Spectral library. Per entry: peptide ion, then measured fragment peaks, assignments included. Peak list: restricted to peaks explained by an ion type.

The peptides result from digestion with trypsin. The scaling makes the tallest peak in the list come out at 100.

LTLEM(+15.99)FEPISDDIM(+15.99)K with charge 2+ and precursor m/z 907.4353
129.103: 56 (y1-18)
147.112: 15 (y1)
197.129: 15 (b2-18)
215.139: 24 (b2)
294.145: 12 (y2)
310.212: 15 (b3-18)
660.325: 15 (y6-64)
724.317: 20 (y6)
733.369: 12 (b6-18)
870.454: 58 (y8-64)
934.457: 100 (y8)
999.502: 14 (y9-64)
1063.511: 21 (y9)
1146.568: 21 (y10-64)
1210.572: 24 (y10)
1293.611: 13 (y11-64)
Chance of being right: 99%